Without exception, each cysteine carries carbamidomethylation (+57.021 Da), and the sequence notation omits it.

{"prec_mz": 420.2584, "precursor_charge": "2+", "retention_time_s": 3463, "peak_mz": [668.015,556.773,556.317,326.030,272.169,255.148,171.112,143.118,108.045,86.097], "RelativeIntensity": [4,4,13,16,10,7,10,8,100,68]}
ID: IGLGNIPR, probability 0.90
Chemical formula: C37H66N12O10
Calculated monoisotopic mass: 838.5025 Da
Precursor mass error: -0.3 ppm
Matched intensity: 48%
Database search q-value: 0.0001
Protein's organism: Streptococcus pneumoniae
Observed mass: 838.502 Da
Residues whose order the peaks leave open: I1-G2, G4-I6, P7-R8
Matched peaks:
86.097: immonium L/I
143.118: a2
171.112: b2
255.148: y2-17
272.169: y2
556.317: y5

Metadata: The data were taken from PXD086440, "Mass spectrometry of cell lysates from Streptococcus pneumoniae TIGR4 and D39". Species in the dataset: Streptococcus pneumoniae TIGR4 and Streptococcus pneumoniae D39. Proteins were cut into peptides with trypsin. Source instrument: Q Exactive HF.